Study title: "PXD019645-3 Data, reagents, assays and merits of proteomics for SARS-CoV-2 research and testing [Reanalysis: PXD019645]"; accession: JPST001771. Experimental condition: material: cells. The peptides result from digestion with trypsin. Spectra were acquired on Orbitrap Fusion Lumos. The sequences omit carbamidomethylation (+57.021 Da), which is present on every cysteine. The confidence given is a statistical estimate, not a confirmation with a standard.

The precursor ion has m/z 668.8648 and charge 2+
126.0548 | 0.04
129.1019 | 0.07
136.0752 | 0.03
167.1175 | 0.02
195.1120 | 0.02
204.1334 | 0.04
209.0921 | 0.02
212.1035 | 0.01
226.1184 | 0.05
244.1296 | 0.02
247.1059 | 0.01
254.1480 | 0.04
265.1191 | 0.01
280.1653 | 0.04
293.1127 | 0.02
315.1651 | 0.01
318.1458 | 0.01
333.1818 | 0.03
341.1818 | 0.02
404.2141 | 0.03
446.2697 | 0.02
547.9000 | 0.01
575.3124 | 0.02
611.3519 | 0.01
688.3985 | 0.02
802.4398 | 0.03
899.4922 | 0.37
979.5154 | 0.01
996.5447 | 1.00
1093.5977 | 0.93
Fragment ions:
m/z 167.1175: internal-PP-CO
m/z 195.1120: internal-PP
m/z 212.1035: internal-PN
m/z 226.1184: b2-H2O
m/z 244.1296: b2
m/z 333.1818: y3
m/z 341.1818: b3
m/z 446.2697: y4
m/z 575.3124: y5
m/z 611.3519: y11^2+
m/z 688.3985: y6
m/z 802.4398: y7
m/z 899.4922: y8
m/z 979.5154: y9-NH3
m/z 996.5447: y9
m/z 1093.5977: y10
Top candidate: DKPPPNIELTGR (0.99)
Modifications: none; Matched intensity: 87%; Backbone bonds with an ion: 9 of 11; Order not shown by the fragments: T10-R12